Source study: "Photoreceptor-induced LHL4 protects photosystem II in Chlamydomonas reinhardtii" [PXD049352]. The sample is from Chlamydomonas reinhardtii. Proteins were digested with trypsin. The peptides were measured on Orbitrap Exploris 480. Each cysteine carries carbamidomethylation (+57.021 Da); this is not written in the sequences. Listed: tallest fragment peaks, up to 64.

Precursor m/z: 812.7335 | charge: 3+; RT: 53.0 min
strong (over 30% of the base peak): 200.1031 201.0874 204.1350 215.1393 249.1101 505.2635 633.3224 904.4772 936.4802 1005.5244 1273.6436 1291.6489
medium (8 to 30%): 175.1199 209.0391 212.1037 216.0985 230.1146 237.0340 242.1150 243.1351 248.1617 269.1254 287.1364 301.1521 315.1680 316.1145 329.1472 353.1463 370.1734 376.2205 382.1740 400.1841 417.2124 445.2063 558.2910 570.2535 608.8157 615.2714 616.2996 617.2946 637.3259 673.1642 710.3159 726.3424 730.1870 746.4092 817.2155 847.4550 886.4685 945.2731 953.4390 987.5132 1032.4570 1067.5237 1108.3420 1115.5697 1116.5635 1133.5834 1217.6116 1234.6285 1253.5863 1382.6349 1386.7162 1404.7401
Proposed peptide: GAAESTASAASGALGTQTGTLQEQTK
Certainty: 0.99
Modified residues: none
Chemical formula: C98H166N30O42
Error: +0.4 ppm
Explained intensity: 62%
Bond coverage: 14 of 25
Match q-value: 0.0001
Protein: Uncharacterized protein (CHLRE_06g263250v5, A0A2K3DMT2)
Location: 112-137
Order not fixed by the main ion series: G1-A3, S5-A13, T25-K26
Assigned peaks:
m/z 200.1031: b3
m/z 201.0874: internal AE
m/z 212.1037: internal TQ-H2O
m/z 215.1393: internal TL
m/z 216.0985: internal ASG
m/z 230.1146: internal TQ
m/z 248.1617: y2
m/z 269.1254: internal GTQ-H2O
m/z 287.1364: internal GTQ
m/z 301.1521: a4
m/z 329.1472: b4
m/z 376.2205: y3
m/z 505.2635: y4
m/z 558.2910: y10-H2O++
m/z 570.2535: b7-H2O
m/z 608.8157: y11-H2O++
m/z 616.2996: y5-NH3
m/z 633.3224: y5
m/z 637.3259: y12-H2O++
m/z 746.4092: y6
m/z 847.4550: y7
m/z 886.4685: y8-H2O
m/z 904.4772: y8
m/z 987.5132: y9-H2O
m/z 1005.5244: y9
m/z 1032.4570: b13
m/z 1115.5697: y10-H2O
m/z 1116.5635: y10-NH3
m/z 1133.5834: y10
m/z 1217.6116: y11-NH3
m/z 1234.6285: y11
m/z 1273.6436: y12-H2O
m/z 1291.6489: y12
m/z 1386.7162: y13-H2O
m/z 1404.7401: y13